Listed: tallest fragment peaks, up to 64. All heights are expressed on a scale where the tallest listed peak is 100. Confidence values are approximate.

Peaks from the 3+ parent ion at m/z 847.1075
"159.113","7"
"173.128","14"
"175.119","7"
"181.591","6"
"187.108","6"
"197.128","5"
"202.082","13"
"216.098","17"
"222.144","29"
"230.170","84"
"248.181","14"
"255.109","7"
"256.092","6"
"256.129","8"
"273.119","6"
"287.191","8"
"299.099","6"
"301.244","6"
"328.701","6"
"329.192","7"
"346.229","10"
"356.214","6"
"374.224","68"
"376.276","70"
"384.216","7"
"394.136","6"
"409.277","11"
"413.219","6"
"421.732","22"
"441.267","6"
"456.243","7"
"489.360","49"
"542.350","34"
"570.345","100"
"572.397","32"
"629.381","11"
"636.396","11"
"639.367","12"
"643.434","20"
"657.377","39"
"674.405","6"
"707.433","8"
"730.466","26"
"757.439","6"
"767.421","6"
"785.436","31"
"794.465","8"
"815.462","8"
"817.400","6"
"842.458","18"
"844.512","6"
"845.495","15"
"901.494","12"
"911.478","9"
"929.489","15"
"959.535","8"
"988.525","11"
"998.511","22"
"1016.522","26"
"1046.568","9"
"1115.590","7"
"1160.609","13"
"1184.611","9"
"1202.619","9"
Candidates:
1. (+229.16)-GSPVSQGSSVSLNSNDSAM(+15.99)LK(+229.16) (confidence 99%)
Share of listed intensity explained: 81% | Bond coverage: 15 of 20 | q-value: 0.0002 | Measured neutral mass: 2538.301 Da
Fragment matches: b4 = 570.345; tag ion = 230.170; y1 = 376.276; b2 = 374.224; y2 = 489.360; b5 = 657.377; a4 = 542.350; y3-64 = 572.397; b6 = 785.436; b9 = 1016.522; y5-64 = 730.466; b9-18 = 998.511; y4-64 = 643.434; b7 = 842.458; internal SQ = 216.098; b8 = 929.489; y6-64 = 845.495; y9-64 = 1160.609; internal NS = 202.082; a8 = 901.494; b5-18 = 639.367; a5 = 629.381; y3 = 636.396; a9 = 988.525; a2 = 346.229; b11-18 = 1184.611; b11 = 1202.619; y8-64 = 1046.568; b8-18 = 911.478; y5 = 794.465; y7-64 = 959.535; y4 = 707.433; b1 = 287.191; internal SQG-18 = 255.109; b10 = 1115.590; internal VS-28 = 159.113; internal SQG = 273.119; internal VS = 187.108; a6 = 757.439; b6-18 = 767.421; b2-18 = 356.214; internal PV = 197.128

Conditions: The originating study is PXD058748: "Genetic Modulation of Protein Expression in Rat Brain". Organism: Rattus norvegicus. The sample: material: whole brain. The sample was digested using trypsin. Spectra were recorded on Orbitrap Fusion using HCD fragmentation.